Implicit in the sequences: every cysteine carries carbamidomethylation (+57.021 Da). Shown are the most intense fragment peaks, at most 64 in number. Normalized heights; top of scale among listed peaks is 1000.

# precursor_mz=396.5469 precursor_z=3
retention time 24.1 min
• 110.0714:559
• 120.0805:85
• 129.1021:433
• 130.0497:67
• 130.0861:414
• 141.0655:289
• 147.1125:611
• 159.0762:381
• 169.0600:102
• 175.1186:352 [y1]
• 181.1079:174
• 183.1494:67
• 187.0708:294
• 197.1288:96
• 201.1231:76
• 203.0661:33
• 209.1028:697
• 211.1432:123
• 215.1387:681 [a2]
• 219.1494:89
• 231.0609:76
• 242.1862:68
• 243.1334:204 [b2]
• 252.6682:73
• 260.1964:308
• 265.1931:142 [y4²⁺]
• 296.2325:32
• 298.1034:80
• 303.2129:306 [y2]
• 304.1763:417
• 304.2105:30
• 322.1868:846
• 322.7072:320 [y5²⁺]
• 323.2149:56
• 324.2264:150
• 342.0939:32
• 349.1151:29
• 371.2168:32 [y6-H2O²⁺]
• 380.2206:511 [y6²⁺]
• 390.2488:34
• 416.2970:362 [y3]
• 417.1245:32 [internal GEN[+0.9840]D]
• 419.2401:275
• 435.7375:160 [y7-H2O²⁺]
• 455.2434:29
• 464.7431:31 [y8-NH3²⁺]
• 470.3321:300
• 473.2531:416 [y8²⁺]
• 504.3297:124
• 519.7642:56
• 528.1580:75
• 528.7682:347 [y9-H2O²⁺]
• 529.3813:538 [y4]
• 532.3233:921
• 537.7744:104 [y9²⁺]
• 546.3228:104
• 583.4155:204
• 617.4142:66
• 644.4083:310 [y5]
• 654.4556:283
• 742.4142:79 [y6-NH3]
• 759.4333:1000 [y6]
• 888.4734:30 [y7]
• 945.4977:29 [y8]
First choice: LEGEN[+0.9840]DLLKR
ID confidence: 99%
Modifications: deamidation on N5; Matched intensity: 39%; Bonds covered: 9 of 9; Protein: Calcium-binding and coiled-coil domain-containing protein 2 (CALCOCO2, Q13137); Observed mass: 1186.619 Da

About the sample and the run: Source organism: Homo sapiens. The digesting enzyme was trypsin. Fragmentation | HCD.